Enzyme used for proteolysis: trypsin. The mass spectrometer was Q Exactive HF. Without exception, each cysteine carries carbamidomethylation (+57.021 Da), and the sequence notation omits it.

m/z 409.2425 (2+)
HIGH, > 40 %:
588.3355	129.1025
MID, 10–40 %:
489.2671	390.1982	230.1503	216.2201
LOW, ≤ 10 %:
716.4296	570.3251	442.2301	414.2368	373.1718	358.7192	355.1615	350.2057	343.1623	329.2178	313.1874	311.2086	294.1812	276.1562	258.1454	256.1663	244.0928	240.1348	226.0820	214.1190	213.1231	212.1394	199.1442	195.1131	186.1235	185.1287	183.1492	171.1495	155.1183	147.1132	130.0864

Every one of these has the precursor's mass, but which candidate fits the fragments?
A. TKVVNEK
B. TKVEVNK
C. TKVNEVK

Result: A, TKVVNEK.

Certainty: 99%
What each peak is: 129.1025 [y1-H2O], 588.3355 [y5], 489.2671 [y4], 390.1982 [y3], 230.1503 [b2], 276.1562 [y2], 373.1718 [y3-NH3], 358.7192 [y6++], 329.2178 [b3], 258.1454 [y2-H2O], 147.1132 [y1], 130.0864 [y1-NH3], 313.1874 [internal VVN], 212.1394 [b2-H2O], 244.0928 [internal NE], 350.2057 [y6-NH3++], 311.2086 [b3-H2O], 199.1442 [internal VV], 171.1495 [internal VV-CO], 442.2301 [internal VVNE], 214.1190 [internal VN], 343.1623 [internal VNE], 716.4296 [y6], 570.3251 [y5-H2O], 186.1235 [internal VN-CO], 213.1231 [b2-NH3], 226.0820 [internal NE-H2O]